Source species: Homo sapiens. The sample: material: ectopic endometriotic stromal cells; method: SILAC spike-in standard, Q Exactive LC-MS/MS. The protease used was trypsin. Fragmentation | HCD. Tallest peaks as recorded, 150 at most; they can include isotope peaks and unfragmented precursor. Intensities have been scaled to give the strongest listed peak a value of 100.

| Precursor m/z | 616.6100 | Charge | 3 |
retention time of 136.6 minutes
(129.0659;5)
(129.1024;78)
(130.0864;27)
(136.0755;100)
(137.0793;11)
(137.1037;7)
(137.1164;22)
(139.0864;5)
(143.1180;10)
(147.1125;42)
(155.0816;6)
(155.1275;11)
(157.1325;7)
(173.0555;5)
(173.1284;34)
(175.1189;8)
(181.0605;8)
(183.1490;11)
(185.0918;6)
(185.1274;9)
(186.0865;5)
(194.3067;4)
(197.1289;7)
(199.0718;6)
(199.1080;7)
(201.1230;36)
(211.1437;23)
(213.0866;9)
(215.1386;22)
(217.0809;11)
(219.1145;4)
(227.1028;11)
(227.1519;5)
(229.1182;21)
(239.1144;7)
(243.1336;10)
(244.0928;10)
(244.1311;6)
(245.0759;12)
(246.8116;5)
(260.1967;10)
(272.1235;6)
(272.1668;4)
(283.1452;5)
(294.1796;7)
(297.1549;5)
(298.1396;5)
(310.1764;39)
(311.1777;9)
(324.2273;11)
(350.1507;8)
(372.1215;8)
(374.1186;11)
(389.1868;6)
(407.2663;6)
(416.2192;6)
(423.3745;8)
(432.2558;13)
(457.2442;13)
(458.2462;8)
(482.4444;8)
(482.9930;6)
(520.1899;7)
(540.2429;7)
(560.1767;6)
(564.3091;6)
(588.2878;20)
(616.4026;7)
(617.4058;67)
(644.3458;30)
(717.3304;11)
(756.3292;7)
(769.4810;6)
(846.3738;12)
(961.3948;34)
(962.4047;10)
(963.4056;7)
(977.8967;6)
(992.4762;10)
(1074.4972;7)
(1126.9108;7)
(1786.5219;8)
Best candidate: AKDQNESLDEEMFYK with an M+1 precursor 0.90
Modifications: none
Elemental formula: C79H119N19O30S
Theoretical neutral mass: 1845.8091 Da
Explained intensity: 42%
Backbone bonds with an ion: 8 of 14
Order not shown by the fragments: A1-S7
Fragment matches: 147.1125 [y1]; 310.1764 [y2]; 457.2442 [y3]; 588.2878 [y4]; 717.3304 [y5]; 846.3738 [y6]; 961.3948 [y7]; 1074.4972 [y8]; 129.1024 [y1-H2O]; 130.0864 [y1-NH3]; 297.1549 [b3-H2O]; 298.1396 [b3-NH3]; 540.2429 [b5-NH3]; 756.3292 [b7-NH3]; 374.1186 [internal-DEE]; 136.0755 [Y immonium]; 137.0793 [Y immonium 13C]; 311.1777 [y2 13C]; 458.2462 [y3 13C]; 962.4047 [y7 13C]; 963.4056 [y7 13C2]